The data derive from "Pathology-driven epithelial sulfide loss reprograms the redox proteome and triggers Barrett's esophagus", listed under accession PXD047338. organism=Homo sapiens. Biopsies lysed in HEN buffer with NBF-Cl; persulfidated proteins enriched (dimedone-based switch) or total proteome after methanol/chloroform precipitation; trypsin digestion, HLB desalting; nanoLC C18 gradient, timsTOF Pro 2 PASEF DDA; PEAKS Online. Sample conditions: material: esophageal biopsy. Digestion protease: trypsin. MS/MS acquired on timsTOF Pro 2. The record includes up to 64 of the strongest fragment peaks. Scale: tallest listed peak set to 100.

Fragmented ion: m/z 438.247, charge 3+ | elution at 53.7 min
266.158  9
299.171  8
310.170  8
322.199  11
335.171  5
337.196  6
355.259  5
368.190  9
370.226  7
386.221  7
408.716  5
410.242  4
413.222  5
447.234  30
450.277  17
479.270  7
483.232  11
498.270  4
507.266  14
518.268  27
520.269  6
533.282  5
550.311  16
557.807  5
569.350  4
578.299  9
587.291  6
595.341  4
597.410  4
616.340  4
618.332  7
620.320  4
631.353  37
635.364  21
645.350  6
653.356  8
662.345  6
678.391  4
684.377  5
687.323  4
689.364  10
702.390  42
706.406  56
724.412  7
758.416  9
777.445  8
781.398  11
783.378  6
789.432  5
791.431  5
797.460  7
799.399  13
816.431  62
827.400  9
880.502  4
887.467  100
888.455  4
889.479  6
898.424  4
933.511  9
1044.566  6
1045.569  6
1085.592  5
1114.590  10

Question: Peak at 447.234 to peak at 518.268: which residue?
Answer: A residue mass of 71.037, that of alanine (A), matches the observed gap of 71.034.

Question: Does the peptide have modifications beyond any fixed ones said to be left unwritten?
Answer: No modification to report.

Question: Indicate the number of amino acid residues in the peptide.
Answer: 13 residues in total.

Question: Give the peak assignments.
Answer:
m/z 310.170: y2 +KY
m/z 447.234: y3 +H
m/z 518.268: y4 +A
m/z 631.353: y5 +L
m/z 702.390: y6 +A
m/z 816.431: y7 +N
m/z 408.716: y7^2
m/z 887.467: y8 +A
m/z 1114.590: y11 +AGV
m/z 557.807: y11^2
m/z 799.399: y7-NH3
m/z 777.445: b9-H2O
m/z 266.158: int HK
m/z 299.171: int NAL
m/z 337.196: int AHK
m/z 450.277: int LAHK

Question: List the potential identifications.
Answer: VVAGVANALAHKY [0.99]

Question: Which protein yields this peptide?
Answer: Hemoglobin subunit delta (HBD, P02042), residues 134 to 146; the same sequence is also encoded elsewhere (other genes: 1).